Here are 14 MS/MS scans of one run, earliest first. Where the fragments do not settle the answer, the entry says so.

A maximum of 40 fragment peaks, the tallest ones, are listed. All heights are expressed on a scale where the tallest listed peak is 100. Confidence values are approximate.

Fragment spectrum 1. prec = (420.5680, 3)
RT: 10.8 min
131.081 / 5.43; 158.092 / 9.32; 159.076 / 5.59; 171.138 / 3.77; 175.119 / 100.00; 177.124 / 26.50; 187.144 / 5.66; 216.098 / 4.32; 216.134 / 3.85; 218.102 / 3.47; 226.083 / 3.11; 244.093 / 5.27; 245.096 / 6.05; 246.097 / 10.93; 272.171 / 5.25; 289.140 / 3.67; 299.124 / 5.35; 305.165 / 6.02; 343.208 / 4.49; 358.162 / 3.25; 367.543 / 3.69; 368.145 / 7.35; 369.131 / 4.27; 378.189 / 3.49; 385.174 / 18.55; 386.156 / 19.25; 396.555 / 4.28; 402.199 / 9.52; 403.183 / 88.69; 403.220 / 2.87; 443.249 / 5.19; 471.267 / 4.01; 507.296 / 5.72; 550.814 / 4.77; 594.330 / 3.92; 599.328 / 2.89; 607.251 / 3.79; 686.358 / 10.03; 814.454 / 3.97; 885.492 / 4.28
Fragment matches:
- 175.119: y1
- 272.171: y2
- 343.208: y3
- 471.267: y4
- 599.328: y5
- 686.358: y6
- 814.454: y7
- 885.492: y8
- 443.249: y8 2+
- 507.296: y9 2+
- 550.814: y10 2+
- 367.543: y10 3+
- 594.330: y11 2+
- 396.555: y11 3+
- 159.076: b2
- 158.092: y1-NH3
- 131.081: a2
- 216.098: int. SQ
- 216.134: int. SK
Peptide call: ASSKAKSQQAPR as its M+1 isotope
Est. probability: 99%
Bond coverage: 11 of 11
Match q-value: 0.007

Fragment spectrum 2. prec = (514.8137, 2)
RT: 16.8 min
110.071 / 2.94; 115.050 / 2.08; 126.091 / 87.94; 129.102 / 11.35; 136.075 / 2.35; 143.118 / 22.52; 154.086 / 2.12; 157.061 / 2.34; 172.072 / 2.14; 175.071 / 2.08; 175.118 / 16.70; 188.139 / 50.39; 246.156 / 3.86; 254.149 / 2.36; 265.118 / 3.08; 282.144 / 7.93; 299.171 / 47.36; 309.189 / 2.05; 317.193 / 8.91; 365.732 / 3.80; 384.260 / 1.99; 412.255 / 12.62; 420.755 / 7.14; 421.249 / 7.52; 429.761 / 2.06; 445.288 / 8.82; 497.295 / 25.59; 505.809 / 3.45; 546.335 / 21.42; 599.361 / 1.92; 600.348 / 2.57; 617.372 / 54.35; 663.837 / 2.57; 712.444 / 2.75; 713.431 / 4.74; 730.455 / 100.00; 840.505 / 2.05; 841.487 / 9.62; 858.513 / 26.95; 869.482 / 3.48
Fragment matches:
- 175.118: y1
- 246.156: y2
- 317.193: y3
- 445.288: y4
- 546.335: y5
- 617.372: y6
- 309.189: y6 2+
- 730.455: y7
- 365.732: y7 2+
- 858.513: y8
- 429.761: y8 2+
- 299.171: b2
- 412.255: b3
- 599.361: y6-H2O
- 600.348: y6-NH3
- 713.431: y7-NH3
- 840.505: y8-H2O
- 841.487: y8-NH3
- 420.755: y8-H2O 2+
- 421.249: y8-NH3 2+
- 282.144: b2-NH3
- 143.118: a1
- 384.260: a3
- 505.809: precursor-H2O 2+
- 126.091: imm K(ac)-NH3
Peptide call: K[Acetyl]QLATKAAR
Est. probability: 75%
Alternatives: [Acetyl]-KQLATKAAR [15%]
Localization is not certain.

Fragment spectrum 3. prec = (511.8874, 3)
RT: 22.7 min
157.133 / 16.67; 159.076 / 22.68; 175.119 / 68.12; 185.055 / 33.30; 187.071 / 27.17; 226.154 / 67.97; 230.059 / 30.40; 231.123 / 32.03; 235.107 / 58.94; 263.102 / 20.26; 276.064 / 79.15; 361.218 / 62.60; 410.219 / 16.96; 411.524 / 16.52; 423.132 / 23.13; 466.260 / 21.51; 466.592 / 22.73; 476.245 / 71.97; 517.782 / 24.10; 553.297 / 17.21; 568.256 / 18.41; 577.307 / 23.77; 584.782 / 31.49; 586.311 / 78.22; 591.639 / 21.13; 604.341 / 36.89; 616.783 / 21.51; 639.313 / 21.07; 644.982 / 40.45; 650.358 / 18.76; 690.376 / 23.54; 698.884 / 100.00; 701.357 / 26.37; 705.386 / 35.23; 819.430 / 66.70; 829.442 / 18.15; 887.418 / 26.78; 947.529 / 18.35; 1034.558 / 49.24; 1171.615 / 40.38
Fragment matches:
- 175.119: y1
- 701.357: y6
- 887.418: y8
- 568.256: y10 2+
- 616.783: y11 2+
- 411.524: y11 3+
- 187.071: b2
- 584.782: y11-CH4SO 2+
- 159.076: a2
Peptide call: ADDPTM[Oxidation]GEGPQ[Deamidated]KDR
Est. probability: 80%

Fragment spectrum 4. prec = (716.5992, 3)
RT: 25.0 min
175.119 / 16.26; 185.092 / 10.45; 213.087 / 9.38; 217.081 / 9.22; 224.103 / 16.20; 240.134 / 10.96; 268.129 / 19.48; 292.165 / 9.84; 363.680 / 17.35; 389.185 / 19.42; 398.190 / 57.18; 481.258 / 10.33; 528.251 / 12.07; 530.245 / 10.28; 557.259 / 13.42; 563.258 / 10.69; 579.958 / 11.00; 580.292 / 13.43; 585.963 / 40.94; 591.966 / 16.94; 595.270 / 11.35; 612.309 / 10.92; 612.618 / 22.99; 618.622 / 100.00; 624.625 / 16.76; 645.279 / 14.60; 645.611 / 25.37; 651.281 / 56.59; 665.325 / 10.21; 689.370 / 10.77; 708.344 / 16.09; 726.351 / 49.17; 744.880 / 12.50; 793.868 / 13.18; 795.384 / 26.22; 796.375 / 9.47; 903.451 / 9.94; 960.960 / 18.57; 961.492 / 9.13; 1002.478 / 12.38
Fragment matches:
- 175.119: y1
- 528.251: y4
- 726.351: y6
- 363.680: y6 2+
- 185.092: b2
- 708.344: y6-H2O
- 398.190: y7-H3PO4 2+
- 595.270: y10-H3PO4 2+
- 268.129: b3-H3PO4
Peptide call: SPT[Phospho]AS[Phospho]EKS[Phospho]VKS[Phospho]PTHSER
Est. probability: 45%
Alternatives: S[Phospho]PTAS[Phospho]EKS[Phospho]VKS[Phospho]PTHSER [35%]
Localization is not certain.

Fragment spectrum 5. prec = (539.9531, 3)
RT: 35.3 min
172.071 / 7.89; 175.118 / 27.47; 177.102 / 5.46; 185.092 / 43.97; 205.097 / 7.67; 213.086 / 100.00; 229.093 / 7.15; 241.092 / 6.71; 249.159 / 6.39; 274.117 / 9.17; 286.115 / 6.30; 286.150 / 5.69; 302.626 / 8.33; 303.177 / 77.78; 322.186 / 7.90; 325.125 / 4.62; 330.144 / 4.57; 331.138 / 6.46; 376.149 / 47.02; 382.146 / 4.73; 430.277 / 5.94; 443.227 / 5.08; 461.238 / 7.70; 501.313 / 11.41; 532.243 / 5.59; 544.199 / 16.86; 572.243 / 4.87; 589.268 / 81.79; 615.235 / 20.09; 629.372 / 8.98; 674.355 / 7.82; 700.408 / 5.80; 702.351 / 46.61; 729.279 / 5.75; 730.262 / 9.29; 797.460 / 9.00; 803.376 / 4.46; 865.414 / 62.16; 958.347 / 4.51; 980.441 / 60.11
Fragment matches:
- 175.118: y1
- 430.277: y4
- 501.313: y5
- 629.372: y6
- 700.408: y7
- 797.460: y8
- 803.376: b8-H2O
Peptide call: PGQHQSVSPAQAAAIR
Est. probability: 90%
Bond coverage: 6 of 15
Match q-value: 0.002

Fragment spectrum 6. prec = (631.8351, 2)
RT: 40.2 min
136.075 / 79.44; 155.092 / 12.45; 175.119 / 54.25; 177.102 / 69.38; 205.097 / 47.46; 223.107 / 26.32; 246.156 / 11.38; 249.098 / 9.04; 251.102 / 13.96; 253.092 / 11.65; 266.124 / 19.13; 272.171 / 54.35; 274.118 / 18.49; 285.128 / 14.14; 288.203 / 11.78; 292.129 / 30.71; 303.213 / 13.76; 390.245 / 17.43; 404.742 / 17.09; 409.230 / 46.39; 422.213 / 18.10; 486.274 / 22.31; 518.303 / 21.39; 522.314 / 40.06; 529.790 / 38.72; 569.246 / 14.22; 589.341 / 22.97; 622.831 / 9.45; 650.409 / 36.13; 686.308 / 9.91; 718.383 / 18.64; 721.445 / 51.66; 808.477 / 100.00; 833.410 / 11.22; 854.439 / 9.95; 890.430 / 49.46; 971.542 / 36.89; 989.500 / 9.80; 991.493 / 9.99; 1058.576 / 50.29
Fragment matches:
- 175.119: y1
- 272.171: y2
- 409.230: y3
- 522.314: y4
- 650.409: y5
- 721.445: y6
- 808.477: y7
- 404.742: y7 2+
- 971.542: y8
- 486.274: y8 2+
- 1058.576: y9
- 529.790: y9 2+
- 205.097: b2
- 292.129: b3
- 854.439: b8
- 991.493: b9
- 274.118: b3-H2O
- 177.102: a2
- 622.831: precursor-H2O 2+
- 223.107: int. SY-CO
- 251.102: int. SY
- 136.075: imm Y
Peptide call: GFSYSAKIHPR
Est. probability: 99%
Bond coverage: 9 of 10
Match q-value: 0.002
Cleavage: one end was not made by the enzyme

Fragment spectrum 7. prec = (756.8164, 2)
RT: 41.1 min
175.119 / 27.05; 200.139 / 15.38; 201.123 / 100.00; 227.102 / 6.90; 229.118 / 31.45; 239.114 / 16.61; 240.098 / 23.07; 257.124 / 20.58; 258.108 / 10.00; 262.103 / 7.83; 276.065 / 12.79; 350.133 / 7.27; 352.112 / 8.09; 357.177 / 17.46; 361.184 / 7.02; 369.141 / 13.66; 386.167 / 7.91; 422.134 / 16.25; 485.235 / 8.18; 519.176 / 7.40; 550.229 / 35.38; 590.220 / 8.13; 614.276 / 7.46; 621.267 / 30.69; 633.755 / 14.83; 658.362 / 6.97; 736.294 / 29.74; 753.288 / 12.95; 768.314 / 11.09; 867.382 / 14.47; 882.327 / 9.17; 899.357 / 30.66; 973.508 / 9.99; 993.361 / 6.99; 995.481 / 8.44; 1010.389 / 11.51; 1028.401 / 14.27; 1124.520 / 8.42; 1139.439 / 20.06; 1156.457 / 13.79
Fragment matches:
- 262.103: y2
- 422.134: y3
- 550.229: y4
- 621.267: y5
- 736.294: y6
- 899.357: y7
- 1028.401: y8
- 1156.457: y9
- 229.118: b2
- 357.177: b3
- 485.235: b4
- 614.276: b5
- 882.327: y7-NH3
- 1010.389: y8-H2O
- 1139.439: y9-NH3
- 633.755: y10-H2O 2+
- 201.123: a2
- 200.139: int. AK
- 240.098: int. QE-H2O
- 257.124: int. QQ
- 258.108: int. QE
- 276.065: int. C[Carbamidomethyl]D
- 350.133: int. YDA
- 386.167: int. QQE
Peptide call: DIQQEYDAKC[Carbamidomethyl]DQ
Est. probability: 99%
Bond coverage: 9 of 11
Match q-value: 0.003
Cleavage: one end was not made by the enzyme

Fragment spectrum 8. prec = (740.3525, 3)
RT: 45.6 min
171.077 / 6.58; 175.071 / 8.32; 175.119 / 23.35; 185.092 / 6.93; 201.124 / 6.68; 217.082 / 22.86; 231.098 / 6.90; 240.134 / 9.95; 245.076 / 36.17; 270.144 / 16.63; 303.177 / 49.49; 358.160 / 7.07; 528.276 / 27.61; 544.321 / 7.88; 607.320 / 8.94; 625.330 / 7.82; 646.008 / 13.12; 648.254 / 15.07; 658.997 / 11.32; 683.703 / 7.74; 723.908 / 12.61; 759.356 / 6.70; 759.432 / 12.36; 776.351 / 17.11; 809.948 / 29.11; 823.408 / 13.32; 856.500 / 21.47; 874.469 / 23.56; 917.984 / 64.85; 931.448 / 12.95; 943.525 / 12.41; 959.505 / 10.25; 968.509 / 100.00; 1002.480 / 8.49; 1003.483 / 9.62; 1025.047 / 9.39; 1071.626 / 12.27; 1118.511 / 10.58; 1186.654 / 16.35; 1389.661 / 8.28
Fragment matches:
- 175.119: y1
- 303.177: y2
- 648.254: y5
- 776.351: y6
- 1003.483: y8
- 1118.511: y9
- 1389.661: y12
- 759.356: y13 2+
- 823.408: y14 2+
- 931.448: y16 2+
- 658.997: y17 3+
- 245.076: b2
- 358.160: b3
- 1002.480: b9
- 217.082: a2
Peptide call: DEISEKQATVDNLKDDN[Deamidated]QR
Est. probability: 98%
Bond coverage: 12 of 18
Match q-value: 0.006

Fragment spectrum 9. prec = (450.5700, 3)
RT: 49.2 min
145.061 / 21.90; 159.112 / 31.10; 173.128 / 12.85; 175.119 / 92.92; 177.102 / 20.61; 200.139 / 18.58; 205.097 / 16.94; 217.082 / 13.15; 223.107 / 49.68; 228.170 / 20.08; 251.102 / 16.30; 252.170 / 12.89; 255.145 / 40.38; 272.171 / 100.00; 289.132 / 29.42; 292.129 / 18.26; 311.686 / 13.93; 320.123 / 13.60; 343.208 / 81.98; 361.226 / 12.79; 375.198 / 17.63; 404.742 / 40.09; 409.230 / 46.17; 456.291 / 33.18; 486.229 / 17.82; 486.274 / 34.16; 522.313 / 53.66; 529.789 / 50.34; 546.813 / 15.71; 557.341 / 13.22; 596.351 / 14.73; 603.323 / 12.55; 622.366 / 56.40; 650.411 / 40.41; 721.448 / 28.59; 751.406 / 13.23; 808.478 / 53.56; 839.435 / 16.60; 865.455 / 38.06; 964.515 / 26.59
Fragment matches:
- 175.119: y1
- 272.171: y2
- 409.230: y3
- 522.313: y4
- 650.411: y5
- 721.448: y6
- 361.226: y6 2+
- 808.478: y7
- 404.742: y7 2+
- 486.274: y8 2+
- 529.789: y9 2+
- 603.323: y10 2+
- 145.061: b2
- 292.129: b3
- 255.145: y2-NH3
- 177.102: int. GF-CO
- 200.139: int. AK
- 205.097: int. GF
- 223.107: int. SY-CO
- 251.102: int. SY
Peptide call: SGFSYSAKIHPR
Est. probability: 99%
Bond coverage: 10 of 11
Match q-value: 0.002
Cleavage: one end was not made by the enzyme

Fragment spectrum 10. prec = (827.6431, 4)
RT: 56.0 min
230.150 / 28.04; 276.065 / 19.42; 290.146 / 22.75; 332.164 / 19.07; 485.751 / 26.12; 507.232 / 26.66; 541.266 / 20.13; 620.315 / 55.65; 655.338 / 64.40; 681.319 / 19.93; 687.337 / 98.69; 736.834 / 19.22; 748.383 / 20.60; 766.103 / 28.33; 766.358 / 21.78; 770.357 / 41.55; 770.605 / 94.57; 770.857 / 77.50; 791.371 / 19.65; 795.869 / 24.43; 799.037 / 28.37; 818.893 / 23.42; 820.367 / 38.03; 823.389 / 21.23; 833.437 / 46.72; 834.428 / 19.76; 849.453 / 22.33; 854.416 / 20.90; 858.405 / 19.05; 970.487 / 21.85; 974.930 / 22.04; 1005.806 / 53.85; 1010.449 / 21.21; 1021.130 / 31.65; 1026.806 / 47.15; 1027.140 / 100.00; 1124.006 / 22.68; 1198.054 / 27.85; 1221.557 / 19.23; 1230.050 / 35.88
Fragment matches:
- 833.437: y7
- 970.487: y8
- 485.751: y8 2+
- 736.834: y12 2+
- 1124.006: y19 2+
- 1230.050: y21 2+
- 820.367: y21 3+
- 1026.806: y28 3+
- 770.357: y28 4+
- 230.150: b2
- 849.453: b9
- 541.266: y9-H2O 2+
- 1198.054: y21-CH4SO 2+
- 823.389: precursor-NH3 4+
- 332.164: int. AM[Oxidation]L
- 507.232: int. PGSGAH
- 770.605: y28 4+ 13C
- 770.857: y28 4+ 13C2
- 1027.140: y28 3+ 13C
Peptide call: KTPGSGAHLPN[Deamidated]GKAM[Oxidation]LEEEEDEHTDETLVR
Est. probability: 40%
Alternatives: KTPGSGAHLPNGKAM[Oxidation]LEEEEDEHTDETLVR as its M+1 isotope [20%]
A deamidated peptide is hard to tell from a heavier isotope of the unmodified one.

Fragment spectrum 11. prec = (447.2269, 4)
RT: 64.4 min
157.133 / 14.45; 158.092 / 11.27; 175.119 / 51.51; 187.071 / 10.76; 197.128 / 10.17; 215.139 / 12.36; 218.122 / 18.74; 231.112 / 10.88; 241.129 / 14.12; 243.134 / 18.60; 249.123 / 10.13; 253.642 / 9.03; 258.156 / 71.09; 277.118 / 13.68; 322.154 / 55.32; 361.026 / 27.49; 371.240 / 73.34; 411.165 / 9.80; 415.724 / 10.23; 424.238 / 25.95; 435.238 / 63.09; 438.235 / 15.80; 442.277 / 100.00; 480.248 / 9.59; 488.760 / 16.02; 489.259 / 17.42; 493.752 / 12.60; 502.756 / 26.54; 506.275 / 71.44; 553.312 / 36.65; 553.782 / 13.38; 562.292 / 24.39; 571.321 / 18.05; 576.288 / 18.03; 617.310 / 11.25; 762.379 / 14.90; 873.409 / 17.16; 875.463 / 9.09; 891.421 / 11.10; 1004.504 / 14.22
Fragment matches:
- 215.139: b2
- 875.463: b8
- 438.235: b8 2+
- 1004.504: b9
- 502.756: b9 2+
- 576.288: b10 2+
- 243.134: y2-NH3
- 762.379: y6-H2O
- 891.421: y7-H2O
- 197.128: b2-H2O
- 493.752: b9-H2O 2+
Peptide call: LTGKDVNFEFPEFQL as its M+2 isotope
Est. probability: 40%

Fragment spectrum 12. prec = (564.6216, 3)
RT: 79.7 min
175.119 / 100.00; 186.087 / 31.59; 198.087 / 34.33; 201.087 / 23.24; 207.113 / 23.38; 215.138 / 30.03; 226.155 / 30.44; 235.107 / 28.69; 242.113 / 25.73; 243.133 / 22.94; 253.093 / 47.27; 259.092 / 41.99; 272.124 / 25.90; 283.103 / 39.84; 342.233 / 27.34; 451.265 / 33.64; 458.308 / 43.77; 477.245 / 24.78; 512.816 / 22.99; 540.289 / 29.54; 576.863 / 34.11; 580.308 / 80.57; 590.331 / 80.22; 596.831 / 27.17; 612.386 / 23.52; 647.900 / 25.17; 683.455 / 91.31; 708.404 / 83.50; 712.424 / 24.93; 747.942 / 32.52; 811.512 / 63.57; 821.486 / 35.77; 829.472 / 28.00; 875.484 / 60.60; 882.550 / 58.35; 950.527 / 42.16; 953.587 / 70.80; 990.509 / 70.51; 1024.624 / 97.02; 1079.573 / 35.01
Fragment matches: -
Peptide call: unassigned

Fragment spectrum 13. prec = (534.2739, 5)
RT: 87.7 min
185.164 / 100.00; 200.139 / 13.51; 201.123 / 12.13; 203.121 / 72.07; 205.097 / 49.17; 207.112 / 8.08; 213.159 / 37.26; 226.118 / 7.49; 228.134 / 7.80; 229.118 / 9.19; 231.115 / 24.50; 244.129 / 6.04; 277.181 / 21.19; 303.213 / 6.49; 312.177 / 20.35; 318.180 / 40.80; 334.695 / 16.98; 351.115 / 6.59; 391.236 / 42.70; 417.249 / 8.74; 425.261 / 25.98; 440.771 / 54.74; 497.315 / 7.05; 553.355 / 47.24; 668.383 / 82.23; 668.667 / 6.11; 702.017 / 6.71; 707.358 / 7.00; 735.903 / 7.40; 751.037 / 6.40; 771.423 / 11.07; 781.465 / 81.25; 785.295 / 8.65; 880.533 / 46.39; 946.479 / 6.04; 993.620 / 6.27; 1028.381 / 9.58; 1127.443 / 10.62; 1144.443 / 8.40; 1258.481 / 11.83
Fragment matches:
- 312.177: y2
- 425.261: y3
- 553.355: y4
- 277.181: y4 2+
- 668.383: y5
- 334.695: y5 2+
- 781.465: y6
- 391.236: y6 2+
- 880.533: y7
- 440.771: y7 2+
- 993.620: y8
- 497.315: y8 2+
- 735.903: y12 2+
- 771.423: y13 2+
- 946.479: y15 2+
- 707.358: y17 3+
- 751.037: y18 3+
- 205.097: b2
- 318.180: b3
- 417.249: b4
- 185.164: int. LV-CO
- 200.139: int. KA
- 201.123: int. VE-CO
- 203.121: int. VM-CO
- 213.159: int. LV
- 228.134: int. NI
- 229.118: int. VE
- 231.115: int. VM
- 244.129: int. DK
- 351.115: int. C[Cysteinyl]K
Peptide call: GFLVMVEC[Cysteinyl]KAYAENIVIDKLHR
Est. probability: 85%
Bond coverage: 14 of 21
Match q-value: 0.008

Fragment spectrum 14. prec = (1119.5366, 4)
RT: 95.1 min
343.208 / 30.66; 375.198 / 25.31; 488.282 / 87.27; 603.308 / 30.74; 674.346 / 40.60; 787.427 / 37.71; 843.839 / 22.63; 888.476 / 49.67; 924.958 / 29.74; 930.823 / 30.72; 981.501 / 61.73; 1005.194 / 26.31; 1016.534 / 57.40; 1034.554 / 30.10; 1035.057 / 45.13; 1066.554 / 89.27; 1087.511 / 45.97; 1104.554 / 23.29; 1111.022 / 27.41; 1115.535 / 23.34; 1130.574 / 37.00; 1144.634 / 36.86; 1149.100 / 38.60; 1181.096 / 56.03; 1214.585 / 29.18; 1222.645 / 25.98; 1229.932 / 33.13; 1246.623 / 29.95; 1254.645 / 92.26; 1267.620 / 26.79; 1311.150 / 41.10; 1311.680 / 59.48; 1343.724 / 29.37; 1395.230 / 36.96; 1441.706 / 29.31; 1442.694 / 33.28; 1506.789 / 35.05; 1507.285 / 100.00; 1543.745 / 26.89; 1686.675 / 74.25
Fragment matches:
- 375.198: y3
- 488.282: y4
- 603.308: y5
- 674.346: y6
- 787.427: y7
- 888.476: y8
- 1016.534: y9
- 1144.634: y10
- 1343.724: y12
- 924.958: y16 2+
- 981.501: y17 2+
- 1066.554: y19 2+
- 1130.574: y20 2+
- 1181.096: y21 2+
- 1254.645: y22 2+
- 1395.230: y25 2+
- 1686.675: b15
- 1034.554: y19-CH4SO 2+
- 1149.100: y21-CH4SO 2+
- 1222.645: y22-CH4SO 2+
- 1035.057: y19-CH4SO 2+ 13C
Peptide call: TTTNEELEDMLESGNPAIFTQGIIM[Oxidation]ETQQAKQTLADIEAR, carrying a sodium ion in place of a proton (+21.982 Da) at an undetermined site
Est. probability: 40%

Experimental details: Organisms in this study: Homo sapiens and Doryteuthis pealeii. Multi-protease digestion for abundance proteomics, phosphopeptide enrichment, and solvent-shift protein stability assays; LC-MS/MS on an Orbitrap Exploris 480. The protease used was trypsin. Measured on Orbitrap Exploris 480 (HCD).